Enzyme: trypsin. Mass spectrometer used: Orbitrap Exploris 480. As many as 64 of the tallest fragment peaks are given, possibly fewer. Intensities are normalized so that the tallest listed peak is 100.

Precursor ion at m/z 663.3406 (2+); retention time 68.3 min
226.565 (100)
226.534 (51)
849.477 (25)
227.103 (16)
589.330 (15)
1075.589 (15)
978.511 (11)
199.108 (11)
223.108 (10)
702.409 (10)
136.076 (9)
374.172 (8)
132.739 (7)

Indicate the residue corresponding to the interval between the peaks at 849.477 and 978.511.
The distance between the peaks is 129.034, which fits the residue mass of glutamate (E), 129.043.

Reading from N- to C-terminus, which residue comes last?
Arginine, written R.

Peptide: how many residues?
It contains 11 residues.

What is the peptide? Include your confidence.
YSPEFIAETIR (prob. 0.99)

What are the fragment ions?
849.477 y7
589.330 y5
1075.589 y9
978.511 y8
223.108 a2
702.409 y6
136.076 imm(Y)

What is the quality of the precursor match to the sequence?
With a calculated m/z of 663.3404, the error comes to +0.2 ppm.

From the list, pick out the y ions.
y5, y6, y7, y8 and y9.